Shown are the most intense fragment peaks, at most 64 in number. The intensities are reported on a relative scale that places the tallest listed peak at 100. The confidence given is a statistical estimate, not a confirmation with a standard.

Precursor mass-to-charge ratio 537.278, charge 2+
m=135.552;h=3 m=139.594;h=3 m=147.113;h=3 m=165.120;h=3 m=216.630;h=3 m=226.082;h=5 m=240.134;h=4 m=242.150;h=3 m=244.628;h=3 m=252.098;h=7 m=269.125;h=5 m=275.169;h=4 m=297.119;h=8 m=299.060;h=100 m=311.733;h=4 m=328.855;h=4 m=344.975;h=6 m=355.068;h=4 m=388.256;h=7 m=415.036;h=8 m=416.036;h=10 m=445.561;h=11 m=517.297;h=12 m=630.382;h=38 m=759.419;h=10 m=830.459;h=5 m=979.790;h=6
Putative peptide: ENAELELQK, 0.99
PTMs: none | Monoisotopic mass: 1072.5401 Da | Cleavages seen: 7 of 8 | From protein: Trans-Golgi network-localized SYP41-interacting protein 1 (TNO1, F4I9A2) | Precursor neutral mass: 1072.541 Da | Order not fixed by the main ion series: E1-N2
Interpreted peaks: {"147.11": "y_1", "226.08": "b_2-H2O", "275.17": "y_2", "297.12": "b_3-H2O", "388.26": "y_3", "517.30": "y_4", "630.38": "y_5", "759.42": "y_6", "830.46": "y_7"}

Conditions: Material from Arabidopsis thaliana was analysed. Sample conditions: strain: Col-0; extract: anti-YFP co-immunoprecipitate. For digestion, trypsin was used. Data were collected on Q Exactive. Processing: isotope clusters collapsed and converted to charge 1; other peaks left as measured.